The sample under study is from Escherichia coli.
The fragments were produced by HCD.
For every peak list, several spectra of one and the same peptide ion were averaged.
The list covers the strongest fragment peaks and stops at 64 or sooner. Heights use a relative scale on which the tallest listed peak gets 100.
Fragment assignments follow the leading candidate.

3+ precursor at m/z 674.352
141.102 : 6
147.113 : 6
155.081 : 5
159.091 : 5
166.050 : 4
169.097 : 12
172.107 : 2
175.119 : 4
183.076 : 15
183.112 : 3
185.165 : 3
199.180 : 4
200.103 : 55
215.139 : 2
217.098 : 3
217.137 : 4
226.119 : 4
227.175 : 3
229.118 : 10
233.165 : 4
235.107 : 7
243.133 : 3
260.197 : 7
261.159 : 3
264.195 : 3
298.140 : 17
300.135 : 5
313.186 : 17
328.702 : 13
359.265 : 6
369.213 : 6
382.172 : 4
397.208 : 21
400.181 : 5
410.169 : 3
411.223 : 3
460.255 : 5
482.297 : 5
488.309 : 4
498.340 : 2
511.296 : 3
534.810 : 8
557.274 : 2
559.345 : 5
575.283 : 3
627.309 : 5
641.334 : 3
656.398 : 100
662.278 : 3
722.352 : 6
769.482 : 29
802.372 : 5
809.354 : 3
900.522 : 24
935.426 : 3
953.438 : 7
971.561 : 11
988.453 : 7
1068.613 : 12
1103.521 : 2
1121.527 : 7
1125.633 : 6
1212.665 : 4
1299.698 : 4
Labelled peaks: 147.113: y1 +K; 260.197: y2 +L; 359.265: y3 +V; 488.309: y4 +E; 559.345: y5 +A; 656.398: y6 +P; 328.702: y6^2; 769.482: y7 +L; 900.522: y8 +M; 971.561: y9 +A; 1068.613: y10 +P; 534.810: y10^2; 1125.633: y11 +G; 1212.665: y12 +S; 1299.698: y13 +S; 200.103: b2 +AQ; 313.186: b3 +I; 460.255: b4 +F; 575.283: b5 +N(+0.98); 722.352: b6 +F; 953.438: b9 +SSG; 1121.527: b11 +PA; 183.076: b2-NH3; 557.274: b5-H2O; 935.426: b9-H2O; 1103.521: b11-H2O; 172.107: a2; 141.102: internal PA-CO; 155.081: internal GP; 169.097: internal PA; 217.098: internal FS-H2O; 226.119: internal GPA; 229.118: internal EV; 233.165: internal IF-CO; 235.107: internal FS; 261.159: internal IF; 298.140: internal PAE; 300.135: internal PAM; 397.208: internal PAEV; 410.169: internal FN(+0.98)F; 411.223: internal LPAE
Best match: AQIFN(+0.98)FSSGPAMLPAEVLK
Probability: 0.99
Not ruled out: nothing close
Modified residues: deamidation on N5; Elemental formula: C93H145N21O27S; Monoisotopic mass: 2020.0339 Da; Backbone bonds with an ion: 17 of 18; Source protein: Phosphoserine aminotransferase (serC, P23721); Residues whose order the peaks leave open: A1-Q2